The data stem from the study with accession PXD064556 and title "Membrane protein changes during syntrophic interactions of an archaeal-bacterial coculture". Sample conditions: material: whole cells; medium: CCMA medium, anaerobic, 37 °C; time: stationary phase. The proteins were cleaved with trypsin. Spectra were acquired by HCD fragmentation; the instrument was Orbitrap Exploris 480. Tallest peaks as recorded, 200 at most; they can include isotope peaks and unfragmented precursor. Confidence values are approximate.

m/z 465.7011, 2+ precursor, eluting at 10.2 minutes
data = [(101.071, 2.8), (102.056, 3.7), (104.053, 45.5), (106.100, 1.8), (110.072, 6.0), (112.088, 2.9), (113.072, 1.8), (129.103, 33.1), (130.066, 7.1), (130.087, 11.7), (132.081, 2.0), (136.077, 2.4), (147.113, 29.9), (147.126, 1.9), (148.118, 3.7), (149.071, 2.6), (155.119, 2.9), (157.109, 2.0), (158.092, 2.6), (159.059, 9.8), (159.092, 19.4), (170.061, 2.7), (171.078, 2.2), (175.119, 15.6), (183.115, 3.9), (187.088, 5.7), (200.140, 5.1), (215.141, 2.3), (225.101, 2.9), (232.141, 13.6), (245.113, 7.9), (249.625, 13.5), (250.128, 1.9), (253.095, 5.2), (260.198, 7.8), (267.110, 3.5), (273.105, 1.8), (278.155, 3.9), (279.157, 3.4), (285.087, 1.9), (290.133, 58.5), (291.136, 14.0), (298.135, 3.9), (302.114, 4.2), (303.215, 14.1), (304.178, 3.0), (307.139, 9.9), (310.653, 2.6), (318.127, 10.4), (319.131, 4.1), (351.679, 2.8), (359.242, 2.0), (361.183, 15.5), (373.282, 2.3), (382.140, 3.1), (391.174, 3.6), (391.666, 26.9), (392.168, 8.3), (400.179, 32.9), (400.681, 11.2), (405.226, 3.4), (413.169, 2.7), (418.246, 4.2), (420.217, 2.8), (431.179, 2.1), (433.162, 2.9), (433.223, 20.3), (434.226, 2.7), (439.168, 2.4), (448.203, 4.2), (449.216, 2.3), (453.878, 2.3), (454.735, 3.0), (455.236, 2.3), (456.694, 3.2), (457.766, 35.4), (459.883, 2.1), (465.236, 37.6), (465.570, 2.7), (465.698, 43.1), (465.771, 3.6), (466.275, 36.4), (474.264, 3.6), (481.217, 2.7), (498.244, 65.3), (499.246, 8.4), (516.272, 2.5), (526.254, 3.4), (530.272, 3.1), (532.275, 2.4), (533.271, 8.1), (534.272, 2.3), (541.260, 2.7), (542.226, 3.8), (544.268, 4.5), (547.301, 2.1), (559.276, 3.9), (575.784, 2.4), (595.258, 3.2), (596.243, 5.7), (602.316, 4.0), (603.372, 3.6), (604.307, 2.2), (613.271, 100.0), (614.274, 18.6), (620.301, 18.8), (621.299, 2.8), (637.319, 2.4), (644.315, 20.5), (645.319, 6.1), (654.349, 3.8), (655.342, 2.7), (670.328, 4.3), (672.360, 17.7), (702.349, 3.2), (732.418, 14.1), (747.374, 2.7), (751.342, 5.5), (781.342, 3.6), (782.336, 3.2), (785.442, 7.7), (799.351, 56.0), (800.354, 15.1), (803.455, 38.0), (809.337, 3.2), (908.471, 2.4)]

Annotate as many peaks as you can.
y(1)+ (175.119) | y(2)+ (232.141) | y(3)+ (361.183) | y(4)+ (498.244) | y(4)++ (249.625) | y(5)+ (613.271) | y(5)++ (307.139) | y(6)+ (799.351) | y(6)++ (400.179) | b(2)+ (318.127) | y(1)-H2O+ (157.109) | y(1)-NH3+ (158.092) | y(4)-NH3+ (481.217) | y(5)-H2O+ (595.258) | y(5)-NH3+ (596.243) | y(5)-H2O++ (298.135) | y(6)-H2O+ (781.342) | y(6)-H2O++ (391.174) | y(6)-NH3++ (391.666) | a(2)+ (290.133) | precursor-H2O++ (456.694) | precursor++ (465.698) | internal DH-CO (225.101) | internal DH (253.095) | internal HE (267.110) | internal WD (302.114) | Imm-E (102.056) | Imm-M (104.053) | Imm-H (110.072) | Imm-R-NH3 (112.088) | Imm-W (159.092) | y(4)++ isotope (250.128) | a(2)+ isotope (291.136) | b(2)+ isotope (319.131) | y(6)-NH3++ isotope (392.168) | y(6)++ isotope (400.681) | y(4)+ isotope (499.246) | y(5)+ isotope (614.274) | y(6)+ isotope (800.354)

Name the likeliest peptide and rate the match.
1) MWDHEGR	confident
Looks chimeric with: RFEPNMSDDKR, 3+, precursor 465.56. Ions: y(2)+ (303.215) | b(2)+ (304.178) | b(3)+ (433.223) | b(4)+ (530.272) | y(4)+ (533.271) | y(5)+ (620.301) | b(5)+ (644.315) | y(6)+ (751.342)